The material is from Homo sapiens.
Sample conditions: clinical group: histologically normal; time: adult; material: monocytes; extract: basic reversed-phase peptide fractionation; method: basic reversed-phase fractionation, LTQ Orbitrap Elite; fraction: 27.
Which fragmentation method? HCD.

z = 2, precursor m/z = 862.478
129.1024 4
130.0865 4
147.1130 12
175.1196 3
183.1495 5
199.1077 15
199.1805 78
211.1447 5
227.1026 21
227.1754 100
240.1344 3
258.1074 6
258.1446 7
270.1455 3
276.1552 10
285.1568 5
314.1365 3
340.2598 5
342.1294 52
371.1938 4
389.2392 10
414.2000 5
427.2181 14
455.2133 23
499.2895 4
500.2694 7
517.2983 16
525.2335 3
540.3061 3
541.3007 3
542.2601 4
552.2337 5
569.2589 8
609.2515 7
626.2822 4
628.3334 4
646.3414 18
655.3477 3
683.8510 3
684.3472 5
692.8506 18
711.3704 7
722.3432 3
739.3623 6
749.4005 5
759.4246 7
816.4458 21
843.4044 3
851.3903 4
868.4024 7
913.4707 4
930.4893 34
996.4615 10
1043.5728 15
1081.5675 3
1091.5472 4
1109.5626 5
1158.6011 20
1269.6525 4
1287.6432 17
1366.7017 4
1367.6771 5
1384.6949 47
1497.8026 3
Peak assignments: y1 +K at 147.1130 | y2 +E at 276.1552 | y3 +L at 389.2392 | y4 +Q at 517.2983 | y5 +E at 646.3414 | y6 +L at 759.4246 | y7 +G at 816.4458 | y8 +N at 930.4893 | y9 +I at 1043.5728 | y10 +D at 1158.6011 | y11 +E at 1287.6432 | y12 +P at 1384.6949 | y12(2+) at 692.8506 | y13(2+) +L at 749.4005 | b2 +IL at 227.1754 | b3 +L at 340.2598 | y1-H2O at 129.1024 | y1-NH3 at 130.0865 | y2-H2O at 258.1446 | y4-H2O at 499.2895 | y4-NH3 at 500.2694 | y5-H2O at 628.3334 | y8-NH3 at 913.4707 | y12-NH3 at 1367.6771 | y12-H2O(2+) at 683.8510 | a2 at 199.1805 | LP-CO internal at 183.1495 | PE-CO internal at 199.1077 | LP internal at 211.1447 | PE internal at 227.1026 | EQ internal at 258.1074 | ING internal at 285.1568 | PED internal at 342.1294 | LEQ internal at 371.1938 | NGLE internal at 414.2000 | LPED internal at 455.2133 | PEDIN internal at 569.2589 | PEDING internal at 626.2822
Potential peptides: {"ILLPEDINGLEQLEK": "99%"}
PTMs: none | Molecular formula: C77H130N18O26 | Matched intensity: 84% | Protein: Serpin B10 (SERPINB10, P48595) | Position in protein: 252-266 | Protein's organism: Homo sapiens | Neutral mass: 1722.941 Da | Stretches of unproven order: none